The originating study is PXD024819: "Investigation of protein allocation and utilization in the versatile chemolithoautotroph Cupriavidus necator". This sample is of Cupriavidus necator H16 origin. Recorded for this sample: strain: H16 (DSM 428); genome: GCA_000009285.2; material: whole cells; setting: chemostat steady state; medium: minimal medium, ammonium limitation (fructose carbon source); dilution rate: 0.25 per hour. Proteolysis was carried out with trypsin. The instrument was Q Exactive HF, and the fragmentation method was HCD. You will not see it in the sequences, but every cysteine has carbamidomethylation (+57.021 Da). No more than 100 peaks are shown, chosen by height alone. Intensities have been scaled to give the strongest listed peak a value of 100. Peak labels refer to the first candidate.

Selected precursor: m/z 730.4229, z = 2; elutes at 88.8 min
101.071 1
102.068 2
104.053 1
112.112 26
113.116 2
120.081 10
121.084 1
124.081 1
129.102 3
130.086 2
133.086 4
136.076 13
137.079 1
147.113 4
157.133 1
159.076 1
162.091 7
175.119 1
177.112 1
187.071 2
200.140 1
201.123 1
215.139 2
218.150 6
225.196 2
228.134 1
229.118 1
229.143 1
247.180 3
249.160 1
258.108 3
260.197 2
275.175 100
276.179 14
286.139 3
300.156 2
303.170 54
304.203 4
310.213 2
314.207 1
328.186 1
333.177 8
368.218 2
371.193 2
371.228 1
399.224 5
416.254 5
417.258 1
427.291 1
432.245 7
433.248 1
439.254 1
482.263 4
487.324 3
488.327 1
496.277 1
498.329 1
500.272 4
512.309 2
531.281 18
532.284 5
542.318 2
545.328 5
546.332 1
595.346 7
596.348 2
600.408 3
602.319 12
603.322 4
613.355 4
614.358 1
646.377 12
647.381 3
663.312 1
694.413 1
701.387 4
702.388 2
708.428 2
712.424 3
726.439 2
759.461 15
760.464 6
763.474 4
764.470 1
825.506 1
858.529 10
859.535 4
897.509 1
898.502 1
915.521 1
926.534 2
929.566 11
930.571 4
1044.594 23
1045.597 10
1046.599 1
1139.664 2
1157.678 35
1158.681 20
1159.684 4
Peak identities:
147.113	y1
218.150	y2
333.177	y3
432.245	y4
545.328	y5
646.377	y6
759.461	y7
858.529	y8
929.566	y9
1044.594	y10
1157.678	y11
303.170	b2
416.254	b3
531.281	b4
602.319	b5
701.387	b6
915.521	b8
129.102	y1-H2O
130.086	y1-NH3
200.140	y2-H2O
201.123	y2-NH3
371.228	y7-H2O++
1139.664	y11-H2O
897.509	b8-H2O
162.091	a1
275.175	a2
159.076	internal DA-CO
187.071	internal DA
215.139	internal IT
229.118	internal LD
286.139	internal DAV
300.156	internal LDA
314.207	internal VIT
328.186	internal LVD
399.224	internal LDAV
427.291	internal VITL
136.076	immonium Y
137.079	immonium Y M+1
276.179	a2 M+1
417.258	b3 M+1
433.248	y4 M+1
532.284	b4 M+1
546.332	y5 M+1
603.322	b5 M+1
647.381	y6 M+1
702.388	b6 M+1
760.464	y7 M+1
859.535	y8 M+1
930.571	y9 M+1
1045.597	y10 M+1
1046.599	y10 M+2
1158.681	y11 M+1
1159.684	y11 M+2
Proposed sequence: [+26.0157]-YLLDAVITLVDAK
Probability: 85%
Lower-ranked matches: none
Share of listed intensity explained: 78% | Bonds covered: 11 of 12 | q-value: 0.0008 | Observed mass: 1458.831 Da